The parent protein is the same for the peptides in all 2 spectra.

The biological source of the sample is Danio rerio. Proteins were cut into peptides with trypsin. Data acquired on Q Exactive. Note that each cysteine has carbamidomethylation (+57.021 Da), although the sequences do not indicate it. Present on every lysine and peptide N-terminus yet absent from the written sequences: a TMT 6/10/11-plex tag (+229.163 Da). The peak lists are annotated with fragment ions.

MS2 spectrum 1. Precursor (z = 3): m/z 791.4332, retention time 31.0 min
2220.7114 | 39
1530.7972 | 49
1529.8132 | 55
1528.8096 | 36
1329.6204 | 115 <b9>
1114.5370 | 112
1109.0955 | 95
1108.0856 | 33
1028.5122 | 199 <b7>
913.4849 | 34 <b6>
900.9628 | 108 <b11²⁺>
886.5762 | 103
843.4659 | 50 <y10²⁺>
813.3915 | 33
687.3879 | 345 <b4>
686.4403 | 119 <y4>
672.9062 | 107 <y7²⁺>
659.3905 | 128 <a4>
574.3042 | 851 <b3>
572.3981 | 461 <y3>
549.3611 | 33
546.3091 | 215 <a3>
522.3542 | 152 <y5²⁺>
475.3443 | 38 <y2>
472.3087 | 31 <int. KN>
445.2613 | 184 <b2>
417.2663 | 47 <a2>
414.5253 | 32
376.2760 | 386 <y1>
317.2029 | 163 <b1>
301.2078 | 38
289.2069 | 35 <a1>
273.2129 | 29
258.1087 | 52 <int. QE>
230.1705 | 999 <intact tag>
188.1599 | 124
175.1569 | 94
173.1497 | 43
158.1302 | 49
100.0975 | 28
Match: SQEIPEDWDKNPVK (confident, 99%)

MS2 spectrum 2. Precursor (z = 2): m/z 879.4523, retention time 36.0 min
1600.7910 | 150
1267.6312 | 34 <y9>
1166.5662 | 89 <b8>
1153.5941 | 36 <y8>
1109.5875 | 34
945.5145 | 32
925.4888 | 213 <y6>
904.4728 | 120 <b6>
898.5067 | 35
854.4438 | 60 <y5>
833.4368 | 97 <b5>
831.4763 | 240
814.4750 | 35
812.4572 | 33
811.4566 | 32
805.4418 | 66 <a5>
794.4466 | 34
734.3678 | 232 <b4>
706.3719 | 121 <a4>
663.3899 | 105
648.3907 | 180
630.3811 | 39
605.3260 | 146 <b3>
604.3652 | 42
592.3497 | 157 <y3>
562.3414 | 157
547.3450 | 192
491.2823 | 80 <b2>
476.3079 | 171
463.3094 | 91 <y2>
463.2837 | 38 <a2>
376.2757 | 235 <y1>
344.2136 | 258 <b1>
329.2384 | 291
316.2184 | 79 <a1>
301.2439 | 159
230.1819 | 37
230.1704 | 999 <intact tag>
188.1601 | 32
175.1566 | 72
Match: NFNEVAFDESK (confident, 99%)

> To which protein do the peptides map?
Protein disulfide-isomerase A2 isoform X1 (pdia2, A0AC58HIL2).

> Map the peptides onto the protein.
SQEIPEDWDKNPVK (392-405), NFNEVAFDESK (411-421).

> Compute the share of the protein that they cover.
Covered: 25 of 555 residues = 5%.